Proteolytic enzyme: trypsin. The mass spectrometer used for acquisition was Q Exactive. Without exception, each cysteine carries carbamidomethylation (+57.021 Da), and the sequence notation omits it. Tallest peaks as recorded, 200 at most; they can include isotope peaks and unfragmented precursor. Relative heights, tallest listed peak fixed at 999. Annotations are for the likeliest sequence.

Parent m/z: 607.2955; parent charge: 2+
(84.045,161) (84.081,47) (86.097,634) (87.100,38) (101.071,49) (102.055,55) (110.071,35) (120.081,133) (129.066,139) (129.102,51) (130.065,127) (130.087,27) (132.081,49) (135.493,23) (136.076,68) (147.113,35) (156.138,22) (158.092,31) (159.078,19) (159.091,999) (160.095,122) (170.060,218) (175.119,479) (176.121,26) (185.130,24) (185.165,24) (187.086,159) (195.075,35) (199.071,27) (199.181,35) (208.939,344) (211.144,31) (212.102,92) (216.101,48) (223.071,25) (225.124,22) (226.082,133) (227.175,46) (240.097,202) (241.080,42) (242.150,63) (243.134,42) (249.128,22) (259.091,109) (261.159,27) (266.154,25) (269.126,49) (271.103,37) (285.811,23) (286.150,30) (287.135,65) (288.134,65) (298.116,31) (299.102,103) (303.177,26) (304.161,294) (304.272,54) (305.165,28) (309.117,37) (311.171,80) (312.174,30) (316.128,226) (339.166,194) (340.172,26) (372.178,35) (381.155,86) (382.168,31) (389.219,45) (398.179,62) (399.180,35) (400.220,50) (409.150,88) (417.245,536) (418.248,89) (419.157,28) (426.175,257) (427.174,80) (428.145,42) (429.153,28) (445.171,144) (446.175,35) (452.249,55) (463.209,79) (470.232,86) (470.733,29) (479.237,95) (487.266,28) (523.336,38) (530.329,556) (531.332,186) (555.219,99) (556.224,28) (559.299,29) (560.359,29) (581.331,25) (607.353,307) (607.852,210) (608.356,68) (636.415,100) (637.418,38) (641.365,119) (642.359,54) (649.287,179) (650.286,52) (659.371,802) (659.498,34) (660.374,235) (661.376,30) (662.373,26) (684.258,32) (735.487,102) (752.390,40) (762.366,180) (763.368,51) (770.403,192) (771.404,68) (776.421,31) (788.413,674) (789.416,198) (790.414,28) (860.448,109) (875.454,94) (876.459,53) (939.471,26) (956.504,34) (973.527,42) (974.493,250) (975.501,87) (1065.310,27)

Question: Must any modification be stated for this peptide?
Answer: Yes. Modification(s): cyclisation to pyroglutamate on the N-terminus.

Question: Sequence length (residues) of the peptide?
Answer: It has 9 residues.

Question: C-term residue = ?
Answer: It is arginine (R).

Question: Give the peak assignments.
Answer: 159.09 (immonium W) | 659.37 (y5) | 788.41 (y6) | 86.10 (immonium L/I) | 530.33 (y4) | 417.25 (y3) | 175.12 (y1) | 304.16 (y2) | 426.18 (b3) | 974.49 (y7) | 660.37 (y5 13C) | 316.13 (internal-WE) | 240.10 (b2) | 789.42 (y6 13C) | 770.40 (y6-H2O) | 531.33 (y4 13C) | 84.05 (a1) | 445.17 (internal-WEE) | 160.10 (immonium W 13C) | 641.37 (y5-H2O) | 259.09 (internal-EE) | 555.22 (b4) | 479.24 (y7-NH3^2) | 212.10 (a2) | 418.25 (y3 13C) | 409.15 (b3-NH3) | 975.50 (y7 13C) | 427.17 (b3 13C) | 771.40 (y6-H2O 13C) | 288.13 (internal-WE-CO) | 287.14 (y2-NH3) | 398.18 (a3) | 102.06 (immonium E) | 400.22 (y3-NH3) | 101.07 (immonium Q) | 227.18 (internal-LL) | 241.08 (internal-EE-H2O) | 243.13 (internal-EL) | 87.10 (immonium L/I 13C) | 199.18 (internal-LL-CO) | 372.18 (internal-EEL) | 446.18 (internal-WEE 13C) | 399.18 (a3 13C) | 684.26 (b5) | 298.12 (internal-WE-H2O) | 158.09 (y1-NH3) | 661.38 (y5 13C2) | 286.15 (y2-H2O) | 556.22 (b4 13C) | 305.17 (y2 13C) | 790.41 (y6 13C2) | 176.12 (y1 13C) | 223.07 (b2-NH3) | 225.12 (internal-EL-H2O)

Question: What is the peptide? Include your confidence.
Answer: (-17.03)-QQWEELLER - 99%

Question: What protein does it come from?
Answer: Eukaryotic translation initiation factor 3 subunit M (TGGT1_217820, A0A125YQU9), residues 401 to 409.

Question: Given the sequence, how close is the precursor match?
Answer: The calculated m/z is 607.2960, so the error is -0.9 ppm.